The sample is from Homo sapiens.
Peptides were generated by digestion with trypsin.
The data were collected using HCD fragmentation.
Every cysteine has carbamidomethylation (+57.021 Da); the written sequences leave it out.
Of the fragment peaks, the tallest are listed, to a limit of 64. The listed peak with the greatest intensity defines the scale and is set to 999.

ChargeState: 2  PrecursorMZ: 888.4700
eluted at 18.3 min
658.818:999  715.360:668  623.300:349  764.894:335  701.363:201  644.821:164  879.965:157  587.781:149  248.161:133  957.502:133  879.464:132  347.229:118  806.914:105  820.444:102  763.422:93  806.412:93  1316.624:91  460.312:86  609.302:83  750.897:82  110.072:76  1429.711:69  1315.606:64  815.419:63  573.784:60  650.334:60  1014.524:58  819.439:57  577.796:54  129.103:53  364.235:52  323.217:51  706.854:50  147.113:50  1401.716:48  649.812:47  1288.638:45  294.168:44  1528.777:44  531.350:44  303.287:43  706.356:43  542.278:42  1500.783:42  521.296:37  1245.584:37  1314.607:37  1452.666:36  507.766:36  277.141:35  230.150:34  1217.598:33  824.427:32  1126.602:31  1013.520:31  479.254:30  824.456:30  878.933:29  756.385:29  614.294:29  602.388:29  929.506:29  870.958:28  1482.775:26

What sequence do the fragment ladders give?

The neutral mass calculated from the precursor m/z 888.4700 and charge 2+ is 1774.925 Da.

y-ion series, C-terminus onward, starting at 19.018 (water plus a proton):
y1 147.113: +128.095 = K
y2 248.161: +101.048 = T
y3 347.229: +99.068 = V
y4 460.312: +113.083 = L/I
y5 531.350: +71.038 = A
y6 602.388: +71.038 = A
y8 819.439: +217.051 = a gap consistent with C(+57.02) + G
y10 1013.520: +194.081 = a gap consistent with G + H
y11 1126.602: +113.082 = L/I
y 1482.775: +356.173 = a gap, left open
MH+ exceeds the last y ion by 293.16, corresponding to a gap consistent with H + R

We read the b series from the N-terminus, starting from a proton (1.007):
b2 294.168: +293.161 = a gap consistent with H + R
b4 521.296: +227.128 = a gap consistent with A + R, or L/I + N, or Q + V
b5 650.334: +129.038 = E
b6 763.422: +113.088 = L/I
b7 820.444: +57.022 = G
b8 957.502: +137.058 = H
b9 1014.524: +57.022 = G
b11 1245.584: +231.060 = a gap consistent with A + C(+57.02)
b12 1316.624: +71.040 = A
b13 1429.711: +113.087 = L/I
b14 1528.777: +99.066 = V
Gap from the last b ion to MH+ - H2O: 229.15 = a gap consistent with K + T

Between the cleavages of b 1014.524 and y 602.388, by the precursor mass: 160.03 = C(+57.02)

These singly charged ions give only part of the sequence: [gap 293.161][gap 227.128]ELGHGCAALVTK. Read L as L or I.

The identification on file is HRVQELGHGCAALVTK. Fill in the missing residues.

293.161 = HR (calculated 293.160)
227.128 = VQ (calculated 227.127)
The whole peptide comes to 1774.926 Da, against 1774.925 measured.

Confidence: confident, 99%
Peak identities: 110.07 imm(H), 129.10 y1-H2O, 147.11 y1, 230.15 y2-H2O, 248.16 y2, 277.14 b2-NH3, 294.17 b2, 347.23 y3, 460.31 y4, 479.25 b8++, 507.77 b9++, 521.30 b4, 531.35 y5, 587.78 b10++, 602.39 y6, 614.29 b11-H2O++, 623.30 b11++, 649.81 b12-H2O++, 650.33 b5, 658.82 b12++, 706.36 b13-H2O++, 706.85 b13-NH3++, 715.36 b13++, 756.39 b14-NH3++, 763.42 b6, 764.89 b14++, 806.41 b15-H2O++, 806.91 b15-H2O++ iso1, 815.42 b15++, 819.44 y8, 820.44 b7, 879.46 parent-H2O++, 879.97 parent-NH3++, 929.51 a8, 957.50 b8, 1013.52 y10, 1014.52 b9, 1126.60 y11, 1217.60 a11, 1245.58 b11, 1288.64 a12, 1316.62 b12, 1401.72 a13, 1429.71 b13, 1482.78 y14, 1500.78 a14, 1528.78 b14